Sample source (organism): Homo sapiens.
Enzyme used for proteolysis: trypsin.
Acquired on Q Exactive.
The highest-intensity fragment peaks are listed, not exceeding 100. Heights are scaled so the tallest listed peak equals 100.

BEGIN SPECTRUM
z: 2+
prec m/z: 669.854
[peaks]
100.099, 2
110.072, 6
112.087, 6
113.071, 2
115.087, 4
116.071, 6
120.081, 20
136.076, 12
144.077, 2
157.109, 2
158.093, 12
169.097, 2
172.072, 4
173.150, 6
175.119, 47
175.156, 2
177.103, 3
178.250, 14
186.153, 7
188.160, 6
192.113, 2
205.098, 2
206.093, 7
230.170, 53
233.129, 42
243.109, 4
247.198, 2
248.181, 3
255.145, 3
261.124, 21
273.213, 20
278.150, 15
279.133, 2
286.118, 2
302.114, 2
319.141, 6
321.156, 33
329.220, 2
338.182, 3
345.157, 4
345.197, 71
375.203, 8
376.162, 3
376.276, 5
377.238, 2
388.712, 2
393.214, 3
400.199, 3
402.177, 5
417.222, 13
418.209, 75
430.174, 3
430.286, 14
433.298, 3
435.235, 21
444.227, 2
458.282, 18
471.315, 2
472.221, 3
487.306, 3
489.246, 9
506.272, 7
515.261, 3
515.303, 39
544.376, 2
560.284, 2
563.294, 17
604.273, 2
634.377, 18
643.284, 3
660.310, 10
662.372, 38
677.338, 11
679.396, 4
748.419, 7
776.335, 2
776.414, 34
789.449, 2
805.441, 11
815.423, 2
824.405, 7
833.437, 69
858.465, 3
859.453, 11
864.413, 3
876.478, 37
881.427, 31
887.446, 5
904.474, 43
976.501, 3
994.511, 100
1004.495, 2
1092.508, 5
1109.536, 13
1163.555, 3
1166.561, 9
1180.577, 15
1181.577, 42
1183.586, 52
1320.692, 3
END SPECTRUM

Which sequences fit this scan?
(+229.16)-DLGFNGAPYR
P(correct): 99%

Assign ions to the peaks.
175.12 [y1], 338.18 [y2], 435.24 [y3], 506.27 [y4], 563.29 [y5], 677.34 [y6], 824.41 [y7], 881.43 [y8], 994.51 [y9], 345.20 [b1], 458.28 [b2], 515.30 [b3], 662.37 [b4], 776.41 [b5], 833.44 [b6], 904.47 [b7], 157.11 [y1-H2O], 158.09 [y1-NH3], 321.16 [y2-NH3], 417.22 [y3-H2O], 418.21 [y3-NH3], 489.25 [y4-NH3], 660.31 [y6-NH3], 815.42 [b6-H2O], 887.45 [b7-NH3], 430.29 [a2], 487.31 [a3], 634.38 [a4], 748.42 [a5], 805.44 [a6], 876.48 [a7], 144.08 [int. NG-CO], 169.10 [int. AP], 172.07 [int. NG], 177.10 [int. GF-CO], 205.10 [int. GF], 233.13 [int. PY-CO], 243.11 [int. NGA], 261.12 [int. PY], 319.14 [int. GFN], 376.16 [int. GFNG], 112.09 [immonium R-NH3], 120.08 [immonium F], 136.08 [immonium Y], 230.17 [whole tag]

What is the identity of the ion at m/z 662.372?
The signal at m/z 662.372 corresponds to b4, namely the first 4 residues (DLGF), charge 1+.

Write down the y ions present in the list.
y1, y2, y3, y4, y5, y6, y7, y8 and y9.

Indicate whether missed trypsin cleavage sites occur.
No site was missed.

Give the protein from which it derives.
FACT complex subunit SPT16 (SUPT16H, Q9Y5B9), residues 803 to 812.